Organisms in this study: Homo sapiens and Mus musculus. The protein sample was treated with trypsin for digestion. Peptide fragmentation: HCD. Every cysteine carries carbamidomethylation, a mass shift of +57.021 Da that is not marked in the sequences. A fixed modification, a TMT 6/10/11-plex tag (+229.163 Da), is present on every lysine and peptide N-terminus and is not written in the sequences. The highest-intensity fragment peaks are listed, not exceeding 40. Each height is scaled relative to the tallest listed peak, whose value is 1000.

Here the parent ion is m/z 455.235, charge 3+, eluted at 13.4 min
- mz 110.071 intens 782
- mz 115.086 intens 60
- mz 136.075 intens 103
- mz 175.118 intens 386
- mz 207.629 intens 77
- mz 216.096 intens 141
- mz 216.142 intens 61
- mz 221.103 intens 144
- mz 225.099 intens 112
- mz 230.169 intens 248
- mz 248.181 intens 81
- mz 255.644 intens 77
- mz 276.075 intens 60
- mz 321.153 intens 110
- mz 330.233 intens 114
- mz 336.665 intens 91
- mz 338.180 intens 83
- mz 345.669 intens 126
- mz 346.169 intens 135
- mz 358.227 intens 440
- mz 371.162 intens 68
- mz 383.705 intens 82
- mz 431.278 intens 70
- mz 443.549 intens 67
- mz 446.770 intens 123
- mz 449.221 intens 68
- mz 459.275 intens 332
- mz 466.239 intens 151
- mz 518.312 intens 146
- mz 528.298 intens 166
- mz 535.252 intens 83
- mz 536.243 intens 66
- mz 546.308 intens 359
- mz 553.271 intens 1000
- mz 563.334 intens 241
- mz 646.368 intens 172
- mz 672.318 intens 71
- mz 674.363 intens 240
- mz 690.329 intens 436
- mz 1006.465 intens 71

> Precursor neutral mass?
1362.683 Da. Working: subtract the proton mass 1.00728 from the m/z, then multiply by 3.

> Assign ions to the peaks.
y1	175.118
y2	338.180
y3	466.239
y4	553.271
y5	690.329
y5^2	345.669
y8	1006.465
b1	358.227
b2	459.275
b3	546.308
b4	674.363
y2-NH3	321.153
y4-NH3	536.243
y5-H2O	672.318
y5-H2O^2	336.665
b3-H2O	528.298
a1	330.233
a2	431.278
a3	518.312
a4	646.368
SQ internal	216.096
HS internal	225.099
H immonium	110.071
Y immonium	136.075
cleaved tag	230.169

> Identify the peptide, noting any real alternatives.
QTSQHSQYR 99%

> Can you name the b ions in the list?
b1, b2, b3 and b4.

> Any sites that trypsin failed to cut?
Count: 0.

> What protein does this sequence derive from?
Pleckstrin homology domain-containing family O member 1 (Plekho1, Q9JIY0, Mus musculus), residues 396 to 404.